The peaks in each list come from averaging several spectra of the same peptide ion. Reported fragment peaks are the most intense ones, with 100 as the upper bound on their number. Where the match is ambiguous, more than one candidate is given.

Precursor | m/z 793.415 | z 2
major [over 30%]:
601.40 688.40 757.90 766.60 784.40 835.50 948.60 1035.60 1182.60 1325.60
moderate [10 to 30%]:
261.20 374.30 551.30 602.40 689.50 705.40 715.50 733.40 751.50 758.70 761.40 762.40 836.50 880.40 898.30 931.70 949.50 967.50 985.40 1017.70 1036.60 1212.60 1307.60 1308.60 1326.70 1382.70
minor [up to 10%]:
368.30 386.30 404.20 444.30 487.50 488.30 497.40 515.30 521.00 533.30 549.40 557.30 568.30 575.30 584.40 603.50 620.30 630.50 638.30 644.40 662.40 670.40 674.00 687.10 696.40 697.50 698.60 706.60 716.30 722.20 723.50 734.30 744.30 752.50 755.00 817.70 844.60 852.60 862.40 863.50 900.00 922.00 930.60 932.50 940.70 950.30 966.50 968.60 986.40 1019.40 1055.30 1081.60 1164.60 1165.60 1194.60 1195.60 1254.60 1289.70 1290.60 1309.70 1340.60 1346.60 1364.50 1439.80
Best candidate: SASSAFSLFSNLIGGK - almost certain
Modifications: none | Chemical formula: C71H112N18O23 | Theoretical neutral mass: 1584.8148 Da | Cleavages seen: 10 of 15
Annotated peaks: y8 (835.50) | y7 (688.40) | y10 (1035.60) | b13 (1325.60) | y11 (1182.60) | precursor-H2O++ (784.40) | y6 (601.40) | y9 (948.60) | b13-H2O (1307.60) | y3 (261.20) | b13 isotope (1326.70) | b8-H2O (733.40) | b14 (1382.70) | y8 isotope (836.50) | b8 (751.50) | y10 isotope (1036.60) | b13-H2O isotope (1308.60) | b12 (1212.60) | b9-H2O (880.40) | b10 (985.40) | b9 (898.30) | y9 isotope (949.50) | y6 isotope (602.40) | y4 (374.30) | b10-H2O (967.50) | y7 isotope (689.50) | b6 (551.30) | b6-H2O (533.30) | b10-H2O isotope (968.60) | b7-H2O (620.30) | b12-H2O (1194.60) | b8 isotope (752.50) | b11-H2O (1081.60) | b10 isotope (986.40) | b5-H2O (386.30) | y7-H2O (670.40) | b15 (1439.80) | b5 (404.20) | y6-NH3 (584.40) | y11-H2O (1164.60) | b7 (638.30) | b8-H2O isotope (734.30) | y9-H2O (930.60)

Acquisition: The specimen is from Schizosaccharomyces pombe. Fragmentation technique: CID. MS2 resolution: low (0.5 m/z tolerance).